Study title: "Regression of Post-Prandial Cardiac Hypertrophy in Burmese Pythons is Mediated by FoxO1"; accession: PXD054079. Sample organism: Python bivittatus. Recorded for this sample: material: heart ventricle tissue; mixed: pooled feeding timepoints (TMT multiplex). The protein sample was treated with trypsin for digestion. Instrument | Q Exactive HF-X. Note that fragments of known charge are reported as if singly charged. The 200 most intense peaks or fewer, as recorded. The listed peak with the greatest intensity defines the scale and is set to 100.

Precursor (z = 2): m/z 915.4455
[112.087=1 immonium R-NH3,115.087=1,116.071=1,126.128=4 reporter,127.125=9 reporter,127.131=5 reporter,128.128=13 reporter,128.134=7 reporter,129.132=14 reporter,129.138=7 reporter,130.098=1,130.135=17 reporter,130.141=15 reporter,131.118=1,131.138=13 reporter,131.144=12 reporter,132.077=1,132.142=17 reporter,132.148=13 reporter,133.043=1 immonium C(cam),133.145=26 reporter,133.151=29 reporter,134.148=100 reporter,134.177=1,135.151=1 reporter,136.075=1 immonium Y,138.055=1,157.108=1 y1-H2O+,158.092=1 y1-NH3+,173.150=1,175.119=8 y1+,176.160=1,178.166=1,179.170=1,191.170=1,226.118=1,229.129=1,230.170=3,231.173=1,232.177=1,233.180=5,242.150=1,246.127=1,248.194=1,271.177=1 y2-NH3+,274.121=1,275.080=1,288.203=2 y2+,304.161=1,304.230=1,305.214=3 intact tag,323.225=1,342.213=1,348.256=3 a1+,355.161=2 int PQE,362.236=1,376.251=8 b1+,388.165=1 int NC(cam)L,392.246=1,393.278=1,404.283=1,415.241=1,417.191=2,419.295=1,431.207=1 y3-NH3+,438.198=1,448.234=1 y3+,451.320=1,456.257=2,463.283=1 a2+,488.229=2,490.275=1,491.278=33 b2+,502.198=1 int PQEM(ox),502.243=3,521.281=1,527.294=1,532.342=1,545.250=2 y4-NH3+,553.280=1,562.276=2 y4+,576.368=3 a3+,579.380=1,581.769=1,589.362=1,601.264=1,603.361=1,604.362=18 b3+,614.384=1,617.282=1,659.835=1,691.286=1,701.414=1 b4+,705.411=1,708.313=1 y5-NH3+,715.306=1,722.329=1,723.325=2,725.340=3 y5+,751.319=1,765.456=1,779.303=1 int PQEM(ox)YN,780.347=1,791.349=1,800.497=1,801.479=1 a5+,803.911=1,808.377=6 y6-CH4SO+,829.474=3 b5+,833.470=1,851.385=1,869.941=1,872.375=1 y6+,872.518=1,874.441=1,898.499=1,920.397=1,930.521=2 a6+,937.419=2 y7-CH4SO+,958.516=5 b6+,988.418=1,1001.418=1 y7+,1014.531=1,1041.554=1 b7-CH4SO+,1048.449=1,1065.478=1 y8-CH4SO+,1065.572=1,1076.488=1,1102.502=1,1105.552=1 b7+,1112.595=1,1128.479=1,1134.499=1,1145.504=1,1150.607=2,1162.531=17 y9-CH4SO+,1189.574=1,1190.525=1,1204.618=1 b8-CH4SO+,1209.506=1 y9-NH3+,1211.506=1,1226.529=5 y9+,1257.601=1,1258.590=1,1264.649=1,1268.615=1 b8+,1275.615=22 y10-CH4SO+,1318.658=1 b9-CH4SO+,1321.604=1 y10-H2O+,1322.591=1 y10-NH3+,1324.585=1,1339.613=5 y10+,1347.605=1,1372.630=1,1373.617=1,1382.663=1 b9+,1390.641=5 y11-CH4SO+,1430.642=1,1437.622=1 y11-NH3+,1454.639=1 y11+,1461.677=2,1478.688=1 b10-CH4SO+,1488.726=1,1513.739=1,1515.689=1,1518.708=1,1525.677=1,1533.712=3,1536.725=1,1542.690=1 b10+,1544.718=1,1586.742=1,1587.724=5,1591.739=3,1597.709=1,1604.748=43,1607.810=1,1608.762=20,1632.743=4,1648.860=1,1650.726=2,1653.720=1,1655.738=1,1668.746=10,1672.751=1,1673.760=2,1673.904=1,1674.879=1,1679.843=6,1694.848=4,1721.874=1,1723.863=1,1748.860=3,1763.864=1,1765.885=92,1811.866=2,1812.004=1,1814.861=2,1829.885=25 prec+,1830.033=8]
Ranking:
#1 (tmtpro)-ADLPQEM(ox)YNC(cam)LR (0.99)
Chemical formula: C71[13C]7H125N19[15N]2O25S2
Mass error: -0.4 ppm
Matched intensity: 64%
Backbone bonds with an ion: 11 of 11
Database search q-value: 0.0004
Taxon: Python bivittatus
Measured neutral mass: 1828.876 Da
Stretches of unproven order: none